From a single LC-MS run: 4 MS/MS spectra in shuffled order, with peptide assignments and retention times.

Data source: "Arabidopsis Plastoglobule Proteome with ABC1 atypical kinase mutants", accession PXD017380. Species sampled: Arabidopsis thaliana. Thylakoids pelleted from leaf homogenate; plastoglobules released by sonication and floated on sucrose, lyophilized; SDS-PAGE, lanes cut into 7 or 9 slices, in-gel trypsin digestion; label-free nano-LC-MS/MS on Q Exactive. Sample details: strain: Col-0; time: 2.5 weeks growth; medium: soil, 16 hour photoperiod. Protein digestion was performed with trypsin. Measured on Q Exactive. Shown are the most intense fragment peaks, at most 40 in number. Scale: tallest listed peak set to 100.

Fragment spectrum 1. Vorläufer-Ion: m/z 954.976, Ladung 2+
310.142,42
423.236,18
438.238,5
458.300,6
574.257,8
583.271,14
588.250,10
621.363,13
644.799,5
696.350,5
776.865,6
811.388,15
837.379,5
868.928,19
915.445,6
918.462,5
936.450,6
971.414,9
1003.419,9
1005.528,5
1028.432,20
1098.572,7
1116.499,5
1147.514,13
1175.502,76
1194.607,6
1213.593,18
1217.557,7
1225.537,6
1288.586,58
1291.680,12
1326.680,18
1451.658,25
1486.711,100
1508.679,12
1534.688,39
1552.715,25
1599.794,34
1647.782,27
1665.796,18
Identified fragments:
  1486.711 y_12
  1175.502 b_10
  1288.586 b_11
  1534.688 b_13-H2O
  1599.794 y_13
  1647.782 b_14-H2O
  1451.658 b_12
  1552.715 b_13
  1028.432 b_9
  868.928 y_14++
  1665.796 b_14
  423.236 b_4
  1326.680 y_11
  1213.593 y_10
  811.388 b_7
  583.271 b_5
  621.363 y_5
  1147.514 a_10
  588.250 b_10++
  971.414 b_8
  1098.572 y_9
  458.300 y_4
  776.865 b_13++
  644.799 b_11++
  696.350 b_6
Proposed peptide: ATHIC[+57.0215]LDC[+57.0215]GFIYTLPK - firm
Eluted at 38.4 min

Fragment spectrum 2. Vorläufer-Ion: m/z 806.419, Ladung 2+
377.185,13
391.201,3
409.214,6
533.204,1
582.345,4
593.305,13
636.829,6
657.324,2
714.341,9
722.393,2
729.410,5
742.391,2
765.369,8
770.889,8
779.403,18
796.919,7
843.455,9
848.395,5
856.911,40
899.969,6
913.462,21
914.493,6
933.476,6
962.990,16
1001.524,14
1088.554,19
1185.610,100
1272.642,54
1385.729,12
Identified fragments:
  1185.610 y_10
  1272.642 y_11
  1088.554 y_9
  1001.524 y_8
  593.305 y_10++
  1385.729 y_12
  843.455 y_6
  409.214 b_4-H2O
  636.829 y_11++
  914.493 y_7
  729.410 y_5
  582.345 y_4
Proposed peptide: EPISPSSANFFLFR - firm
Eluted at 43.2 min

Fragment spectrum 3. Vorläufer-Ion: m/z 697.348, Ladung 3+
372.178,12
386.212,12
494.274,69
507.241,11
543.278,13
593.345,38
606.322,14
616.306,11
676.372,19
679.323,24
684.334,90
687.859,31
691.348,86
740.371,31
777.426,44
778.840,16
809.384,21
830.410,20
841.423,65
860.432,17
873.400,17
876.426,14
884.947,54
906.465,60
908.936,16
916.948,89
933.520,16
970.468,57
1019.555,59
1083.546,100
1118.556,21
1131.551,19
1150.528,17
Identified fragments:
  1083.546 y_9
  916.948 y_15++
  691.348 p-H2O+++
  494.274 y_4
  841.423 y_7
  906.465 y_8-CH4SO
  1019.555 y_9-CH4SO
  970.468 y_8
  884.947 y_15-CH4SO++
  777.426 y_7-CH4SO
  593.345 y_5
  687.859 y_11++
  740.371 y_6
  606.322 y_10++
  616.306 b_10-H2O++
Proposed peptide: EKNNTEYKLETM[+15.9949]VGVYR - firm
Eluted at 29.3 min

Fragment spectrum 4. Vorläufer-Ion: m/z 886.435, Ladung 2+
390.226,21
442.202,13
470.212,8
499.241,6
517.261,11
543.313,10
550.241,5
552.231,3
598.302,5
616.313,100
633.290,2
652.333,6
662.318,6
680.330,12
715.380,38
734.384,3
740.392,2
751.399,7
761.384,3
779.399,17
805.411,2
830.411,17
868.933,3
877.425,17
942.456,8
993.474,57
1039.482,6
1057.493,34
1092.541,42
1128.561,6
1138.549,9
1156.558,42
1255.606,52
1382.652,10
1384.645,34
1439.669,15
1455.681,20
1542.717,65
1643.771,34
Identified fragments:
  616.313 y_5
  1542.717 y_13
  993.474 y_8
  1255.606 y_10
  1092.541 y_9
  1156.558 b_10
  715.380 y_6
  1384.645 y_11
  1057.493 b_9
  1643.771 y_14
  1455.681 y_12
  779.399 b_7
  877.425 p-H2O++
  830.411 y_7
  1439.669 b_13
  680.330 b_6
  517.261 b_5
  1382.652 b_12
  1138.549 b_10-H2O
  942.456 b_8
  751.399 a_7
  652.333 a_6
  1128.561 a_10
  662.318 b_6-H2O
  1039.482 b_9-H2O
  598.302 y_5-H2O
  761.384 b_7-H2O
Proposed peptide: KTSAEYVYDVPEGWK - firm
Eluted at 33.5 min